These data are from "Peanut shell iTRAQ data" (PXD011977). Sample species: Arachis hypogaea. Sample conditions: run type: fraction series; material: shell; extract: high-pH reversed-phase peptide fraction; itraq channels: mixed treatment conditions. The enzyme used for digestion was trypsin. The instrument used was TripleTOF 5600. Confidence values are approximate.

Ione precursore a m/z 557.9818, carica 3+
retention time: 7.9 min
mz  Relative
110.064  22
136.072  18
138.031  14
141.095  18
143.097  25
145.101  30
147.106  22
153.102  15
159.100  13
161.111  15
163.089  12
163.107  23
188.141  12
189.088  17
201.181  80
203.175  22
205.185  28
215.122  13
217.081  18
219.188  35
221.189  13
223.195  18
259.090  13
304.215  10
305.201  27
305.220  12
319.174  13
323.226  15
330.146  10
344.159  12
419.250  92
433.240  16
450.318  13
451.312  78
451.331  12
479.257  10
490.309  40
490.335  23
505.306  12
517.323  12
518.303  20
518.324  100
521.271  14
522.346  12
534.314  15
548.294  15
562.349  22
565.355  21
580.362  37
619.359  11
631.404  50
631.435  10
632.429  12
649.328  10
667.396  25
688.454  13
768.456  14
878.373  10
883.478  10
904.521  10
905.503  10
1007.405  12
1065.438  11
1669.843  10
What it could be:
1) [+304.2054]-NVIGTDTSEK[+304.2054]	0.99
Modifications: an iTRAQ 8-plex tag on the N-terminus and an iTRAQ 8-plex tag on K10
Chemical formula: C57[13C]14H122N18[15N]2O25
Cleavages seen: 8 of 9
Measured neutral mass: 1670.924 Da
Order not fixed by the main ion series: G4-T5
Peak assignments: 518.32: b2 | 419.25: b1 | 451.31: y1 | 631.40: b3 | 580.36: y2 | 667.40: y3 | 490.34: a2 | 562.35: y2-H2O | 433.24: y5-H2O^2 | 521.27: y7^2 | 904.52: b6 | 883.48: y5